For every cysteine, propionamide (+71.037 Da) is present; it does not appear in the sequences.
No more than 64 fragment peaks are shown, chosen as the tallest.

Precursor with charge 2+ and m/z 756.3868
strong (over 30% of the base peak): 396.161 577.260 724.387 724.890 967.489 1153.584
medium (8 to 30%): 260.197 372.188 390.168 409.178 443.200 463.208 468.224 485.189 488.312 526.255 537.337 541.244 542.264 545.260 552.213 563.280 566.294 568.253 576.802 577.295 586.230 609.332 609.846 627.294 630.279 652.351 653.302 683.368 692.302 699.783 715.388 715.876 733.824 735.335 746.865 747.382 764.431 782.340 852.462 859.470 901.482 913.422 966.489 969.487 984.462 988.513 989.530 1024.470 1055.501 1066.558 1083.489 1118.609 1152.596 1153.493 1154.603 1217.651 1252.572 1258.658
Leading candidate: M[+15.9949]FTKEELEEVIK, probability 99%
PTMs: oxidation on M1; Molecular formula: C67H110N14O23S; Matched intensity: 31%; Bond coverage: 8 of 11; Protein match: Proteasome subunit alpha type-5 (PSMA5, P28066); Measured neutral mass: 1510.759 Da; Termini: one end was not made by the enzyme
Fragment assignments: 260.197 = y2+; 396.161 = b3+; 488.312 = y4+; 568.253 = b9-H2O++; 577.260 = b9++; 609.332 = y10++; 653.302 = b5+; 724.387 = precursor-CH4SO++; 747.382 = precursor-H2O++; 782.340 = b6+; 859.470 = y7+; 988.513 = y8+; 1024.470 = b8+; 1153.493 = b9+; 1217.651 = y10+; 1252.572 = b10+

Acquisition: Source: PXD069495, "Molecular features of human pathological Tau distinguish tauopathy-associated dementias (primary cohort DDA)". Taxonomy: Homo sapiens. The sample: material: cerebral cortex; clinical group: chronic traumatic encephalopathy; extract: sarkosyl-insoluble fraction. Protein digestion was performed with trypsin. The mass spectrometer was timsTOF Pro.